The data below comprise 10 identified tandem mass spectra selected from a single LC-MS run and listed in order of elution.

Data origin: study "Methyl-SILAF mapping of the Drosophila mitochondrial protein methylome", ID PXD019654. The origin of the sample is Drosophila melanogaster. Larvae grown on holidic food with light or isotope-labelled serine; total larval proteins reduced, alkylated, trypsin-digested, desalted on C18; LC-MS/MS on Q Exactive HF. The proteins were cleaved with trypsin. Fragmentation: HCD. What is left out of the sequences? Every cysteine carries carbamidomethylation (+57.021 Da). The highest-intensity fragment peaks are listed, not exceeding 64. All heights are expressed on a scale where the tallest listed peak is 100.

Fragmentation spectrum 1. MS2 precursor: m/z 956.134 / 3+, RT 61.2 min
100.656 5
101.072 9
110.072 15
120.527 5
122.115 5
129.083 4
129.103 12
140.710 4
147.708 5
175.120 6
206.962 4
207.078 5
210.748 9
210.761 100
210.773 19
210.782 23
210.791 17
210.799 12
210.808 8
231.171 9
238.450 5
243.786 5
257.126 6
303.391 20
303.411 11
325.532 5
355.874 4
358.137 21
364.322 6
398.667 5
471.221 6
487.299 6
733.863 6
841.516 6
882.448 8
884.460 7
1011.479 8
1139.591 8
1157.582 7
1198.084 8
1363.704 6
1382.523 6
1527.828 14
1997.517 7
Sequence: NDQIHQAEFHHQQIKEHEEAIQR selected as M+1 0.90
Molecular formula: C122H185N41O40 | Protein match: ATP synthase F1 subunit epsilon (BcDNA:RE33866, Q0E8X8)
Explained peaks: immonium Q 101.072, immonium H 110.072, y1 175.120, b3 358.137, b4 471.221, y4 487.299, y7 882.448, y8 1011.479, y9 1139.591, y19^2+ 1198.084, y11-NH3 1363.704

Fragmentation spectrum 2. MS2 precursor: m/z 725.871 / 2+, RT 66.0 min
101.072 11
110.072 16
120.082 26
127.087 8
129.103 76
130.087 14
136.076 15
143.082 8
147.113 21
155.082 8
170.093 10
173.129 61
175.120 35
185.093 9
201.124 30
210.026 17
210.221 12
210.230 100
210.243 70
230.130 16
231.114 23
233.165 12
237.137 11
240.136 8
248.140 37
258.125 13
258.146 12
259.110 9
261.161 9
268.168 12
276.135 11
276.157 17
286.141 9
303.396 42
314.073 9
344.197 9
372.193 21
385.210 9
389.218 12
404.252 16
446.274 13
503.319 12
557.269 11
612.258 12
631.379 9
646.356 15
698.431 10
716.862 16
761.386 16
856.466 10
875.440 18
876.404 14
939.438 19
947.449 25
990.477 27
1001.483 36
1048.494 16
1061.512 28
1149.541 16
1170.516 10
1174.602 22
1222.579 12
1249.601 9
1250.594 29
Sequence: QFLADEDQVKEK selected as M+1 0.99
Molecular formula: C63H100N16O23
Explained peaks: a1 101.072, immonium F 120.082, y1-H2O 129.103, y1-NH3 130.087, y1 147.113, a2 248.140, b2-H2O 258.125, y2-H2O 258.146, b2-NH3 259.110, b2 276.135, y2 276.157, b3-NH3 372.193, b3 389.218, y3 404.252, y4 503.319, b5-H2O 557.269, y5 631.379, precursor-NH3^2+ 716.862, y7 875.440, y8 990.477, y9 1061.512, y10 1174.602

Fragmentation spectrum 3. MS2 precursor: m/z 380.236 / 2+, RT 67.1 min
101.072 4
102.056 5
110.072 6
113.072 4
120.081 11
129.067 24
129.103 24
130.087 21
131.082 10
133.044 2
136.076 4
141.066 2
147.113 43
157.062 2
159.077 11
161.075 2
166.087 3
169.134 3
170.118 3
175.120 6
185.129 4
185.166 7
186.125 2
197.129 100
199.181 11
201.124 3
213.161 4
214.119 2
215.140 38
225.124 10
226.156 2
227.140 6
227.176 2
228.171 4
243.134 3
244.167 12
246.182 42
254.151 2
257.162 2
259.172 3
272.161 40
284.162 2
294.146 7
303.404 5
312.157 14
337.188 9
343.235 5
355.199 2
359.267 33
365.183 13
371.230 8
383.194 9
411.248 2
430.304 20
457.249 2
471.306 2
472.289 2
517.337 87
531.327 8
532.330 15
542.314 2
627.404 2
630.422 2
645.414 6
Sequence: EISALVK 0.99
Molecular formula: C34H62N8O11
Explained peaks: a1 102.056, y1-H2O 129.103, y1-NH3 130.087, int(SA-CO) 131.082, int(SA-H2O) 141.066, y1 147.113, int(SA) 159.077, int(AL) 185.129, int(LV-CO) 185.166, int(IS) 201.124, int(LV) 213.161, a2 215.140, b2-H2O 225.124, y2-H2O 228.171, b2 243.134, y2 246.182, int(ISA-H2O) 254.151, y5^2+ 259.172, int(ISA) 272.161, b3-H2O 312.157, y3 359.267, precursor-H2O^2+ 371.230, b4-H2O 383.194, y4 430.304, y5 517.337, y6 630.422

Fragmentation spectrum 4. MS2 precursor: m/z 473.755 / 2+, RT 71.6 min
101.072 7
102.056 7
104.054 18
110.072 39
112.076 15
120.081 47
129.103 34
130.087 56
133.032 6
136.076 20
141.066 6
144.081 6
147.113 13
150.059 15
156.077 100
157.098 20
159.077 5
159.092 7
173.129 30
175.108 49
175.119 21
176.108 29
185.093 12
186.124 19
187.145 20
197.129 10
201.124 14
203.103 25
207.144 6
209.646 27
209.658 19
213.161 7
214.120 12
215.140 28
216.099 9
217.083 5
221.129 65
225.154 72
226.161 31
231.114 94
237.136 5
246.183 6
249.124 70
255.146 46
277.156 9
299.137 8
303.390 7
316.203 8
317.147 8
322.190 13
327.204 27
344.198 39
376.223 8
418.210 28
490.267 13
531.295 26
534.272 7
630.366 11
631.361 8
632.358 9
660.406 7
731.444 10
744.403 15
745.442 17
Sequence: TTNVLYVH 0.99
Molecular formula: C43H67N11O13
Explained peaks: immonium H 110.072, immonium Y 136.076, y1 156.077, a2 175.108, b2-H2O 185.093, b2 203.103, y2-H2O 237.136, y2 255.146, b3-H2O 299.137, b3 317.147, int(NVL) 327.204, int(VLY) 376.223, y3 418.210, int(NVLY) 490.267, y4 531.295, y5 630.366, y6 744.403

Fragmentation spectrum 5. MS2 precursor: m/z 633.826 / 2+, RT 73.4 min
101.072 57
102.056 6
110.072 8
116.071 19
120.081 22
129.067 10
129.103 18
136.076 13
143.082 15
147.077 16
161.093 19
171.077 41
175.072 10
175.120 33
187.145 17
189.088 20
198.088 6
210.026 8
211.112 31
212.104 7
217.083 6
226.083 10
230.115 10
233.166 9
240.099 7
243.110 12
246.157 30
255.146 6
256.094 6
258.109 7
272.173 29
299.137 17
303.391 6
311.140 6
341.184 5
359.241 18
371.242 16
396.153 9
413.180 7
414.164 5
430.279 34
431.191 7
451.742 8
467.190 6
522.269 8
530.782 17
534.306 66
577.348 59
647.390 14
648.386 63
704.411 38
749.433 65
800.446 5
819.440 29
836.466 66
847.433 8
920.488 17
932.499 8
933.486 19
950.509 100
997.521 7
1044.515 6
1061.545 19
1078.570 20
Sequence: STQNSTAFAIAR 0.99
Molecular formula: C53H87N17O19 | Protein match: AT02348p (UQCR-C2, Q9VV75)
Explained peaks: immonium Q 101.072, immonium F 120.081, a2 161.093, b2-H2O 171.077, y1 175.120, b2 189.088, int(TQ-H2O) 212.104, int(TQ) 230.115, int(QN) 243.110, y2 246.157, b3-H2O 299.137, y3 359.241, b4-H2O 413.180, b4-NH3 414.164, y4 430.279, b4 431.191, y10-H2O^2+ 530.782, y5 577.348, y6 648.386, y7 749.433, y8-NH3 819.440, y8 836.466, y9-H2O 932.499, y9-NH3 933.486, y9 950.509, y10-NH3 1061.545, y10 1078.570

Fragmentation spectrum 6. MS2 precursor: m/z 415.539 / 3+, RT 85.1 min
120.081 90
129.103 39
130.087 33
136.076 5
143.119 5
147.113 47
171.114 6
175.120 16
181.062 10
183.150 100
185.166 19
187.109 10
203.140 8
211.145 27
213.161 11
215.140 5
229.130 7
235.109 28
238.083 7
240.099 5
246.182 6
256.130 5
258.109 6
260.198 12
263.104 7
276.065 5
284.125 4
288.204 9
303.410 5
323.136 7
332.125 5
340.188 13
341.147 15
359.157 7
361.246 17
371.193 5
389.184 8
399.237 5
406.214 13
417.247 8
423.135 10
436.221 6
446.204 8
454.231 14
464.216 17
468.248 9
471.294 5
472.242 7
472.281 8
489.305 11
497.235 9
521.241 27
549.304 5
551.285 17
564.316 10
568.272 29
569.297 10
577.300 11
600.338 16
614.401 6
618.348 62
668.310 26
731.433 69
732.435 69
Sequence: KYN(deam)GIFDCVK 0.98
Molecular formula: C56H85N13O17S | Protein match: Citrate transport protein (sea, Q7KSQ0)
Explained peaks: immonium F 120.081, y1-H2O 129.103, y1-NH3 130.087, immonium Y 136.076, y1 147.113, y2 246.182, b3-H2O 389.184, y3 406.214, int(FDC) 423.135, a4 436.221, b4-H2O 446.204, b4 464.216, y4 521.241, a5 549.304, b5 577.300, y5 668.310

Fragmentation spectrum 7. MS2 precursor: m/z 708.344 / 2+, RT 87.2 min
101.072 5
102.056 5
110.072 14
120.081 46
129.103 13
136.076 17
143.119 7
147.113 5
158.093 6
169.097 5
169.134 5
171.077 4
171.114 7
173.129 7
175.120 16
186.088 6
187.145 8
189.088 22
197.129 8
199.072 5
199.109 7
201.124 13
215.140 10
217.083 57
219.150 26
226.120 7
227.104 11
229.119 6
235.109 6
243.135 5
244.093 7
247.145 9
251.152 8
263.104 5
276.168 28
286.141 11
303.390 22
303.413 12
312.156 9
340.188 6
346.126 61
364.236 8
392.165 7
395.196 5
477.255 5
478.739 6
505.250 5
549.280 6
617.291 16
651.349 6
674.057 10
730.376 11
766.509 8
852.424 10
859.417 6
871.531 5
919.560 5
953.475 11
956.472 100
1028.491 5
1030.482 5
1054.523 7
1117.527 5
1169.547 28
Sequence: FVDTTNSSIEFR 0.90
Molecular formula: C62H94N16O22
Explained peaks: immonium E 102.056, immonium F 120.081, y1-NH3 158.093, y1 175.120, a2 219.150, b2 247.145, y5 651.349, y7 852.424, y8 953.475, y9 1054.523, y10 1169.547

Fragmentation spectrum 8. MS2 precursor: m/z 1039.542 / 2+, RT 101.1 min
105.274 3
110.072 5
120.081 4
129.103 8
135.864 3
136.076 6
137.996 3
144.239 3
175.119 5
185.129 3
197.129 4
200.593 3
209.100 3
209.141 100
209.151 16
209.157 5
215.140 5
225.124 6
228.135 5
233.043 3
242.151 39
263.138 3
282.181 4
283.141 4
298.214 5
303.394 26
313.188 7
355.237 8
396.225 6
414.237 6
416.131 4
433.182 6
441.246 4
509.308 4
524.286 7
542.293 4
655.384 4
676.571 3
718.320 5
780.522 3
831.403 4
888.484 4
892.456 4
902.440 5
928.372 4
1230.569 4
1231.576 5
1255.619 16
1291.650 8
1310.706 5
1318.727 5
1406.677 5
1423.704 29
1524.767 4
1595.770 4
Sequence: IQIQATPAPNAAALGEVHYN 0.99
Molecular formula: C92H144N26O29 | Protein match: Mitochondrial 2-oxodicarboxylate carrier (Dmel\CG5254, Q9V3T2)
Explained peaks: immonium H 110.072, immonium Y 136.076, b2-NH3 225.124, b2 242.151, int(APN) 283.141, int(IQA) 313.188, b3 355.237, int(IQAT) 414.237, y3 433.182, int(QIQA) 441.246, b6 655.384, y6 718.320, y7 831.403, y8 902.440, y12 1255.619, y14-NH3 1406.677, y14 1423.704, y15 1524.767, y16 1595.770

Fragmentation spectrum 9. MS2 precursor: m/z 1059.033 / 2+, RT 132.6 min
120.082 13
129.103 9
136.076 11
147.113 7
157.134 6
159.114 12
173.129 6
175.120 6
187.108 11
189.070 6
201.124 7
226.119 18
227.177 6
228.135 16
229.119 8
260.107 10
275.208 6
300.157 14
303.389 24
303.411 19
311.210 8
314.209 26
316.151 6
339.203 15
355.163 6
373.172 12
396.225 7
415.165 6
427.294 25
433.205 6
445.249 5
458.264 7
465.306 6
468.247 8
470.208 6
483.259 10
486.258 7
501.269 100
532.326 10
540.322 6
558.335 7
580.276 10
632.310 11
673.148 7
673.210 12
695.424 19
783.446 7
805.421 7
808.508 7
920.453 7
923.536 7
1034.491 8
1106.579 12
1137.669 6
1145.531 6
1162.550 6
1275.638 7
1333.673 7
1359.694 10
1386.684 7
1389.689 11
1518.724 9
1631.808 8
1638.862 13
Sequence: SVEGILENLQNDGSEWAKK 0.99
Molecular formula: C91H145N25O33 | Protein match: 3-hydroxyisobutyryl-CoA hydrolase, mitochondrial (Hibch, Q86BP1)
Explained peaks: y1-H2O 129.103, y1 147.113, a2 159.114, b2 187.108, y2 275.208, int(EGI) 300.157, b3 316.151, b4-H2O 355.163, b4 373.172, a5 458.264, b5-H2O 468.247, b5 486.258, y4 532.326, y7 805.421, y8 920.453, y9 1034.491, y10-NH3 1145.531, y10 1162.550, y11 1275.638, y12 1389.689, y13 1518.724, y14 1631.808

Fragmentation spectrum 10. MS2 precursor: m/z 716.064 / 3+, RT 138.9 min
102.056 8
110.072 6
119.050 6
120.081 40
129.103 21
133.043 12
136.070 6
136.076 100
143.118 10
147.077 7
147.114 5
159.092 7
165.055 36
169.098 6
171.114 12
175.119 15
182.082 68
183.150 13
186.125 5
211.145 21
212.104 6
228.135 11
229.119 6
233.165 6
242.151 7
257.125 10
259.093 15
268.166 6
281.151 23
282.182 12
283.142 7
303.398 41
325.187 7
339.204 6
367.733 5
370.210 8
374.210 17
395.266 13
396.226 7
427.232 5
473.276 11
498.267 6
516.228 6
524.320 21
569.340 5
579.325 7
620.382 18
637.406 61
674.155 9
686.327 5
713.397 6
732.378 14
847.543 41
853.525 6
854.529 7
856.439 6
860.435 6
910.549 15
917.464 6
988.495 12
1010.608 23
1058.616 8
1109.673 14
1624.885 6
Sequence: KNPALIPLYVCVGAGAIGAVY 0.99
Molecular formula: C100H160N24O26S | Protein match: GEO09626p1 (ND-MLRQ, Q8SYJ2)
Explained peaks: immonium C(cam) 133.043, immonium Y 136.076, int(IG-CO) 143.118, int(PA) 169.098, int(IG) 171.114, y1 182.082, int(IP-CO) 183.150, int(IP) 211.145, int(NP) 212.104, int(VGA) 228.135, int(GAI) 242.151, int(GAGA) 257.125, y2 281.151, int(PAL) 282.182, int(NPA) 283.142, b7^2+ 367.733, int(PLY) 374.210, int(PALI) 395.266, int(NPAL) 396.226, int(PLYV) 473.276, b5 524.320, b6-NH3 620.382, b6 637.406, b13^2+ 713.397, int(PLYVCV) 732.378, b8 847.543, b9 1010.608, b10 1109.673, b16 1624.885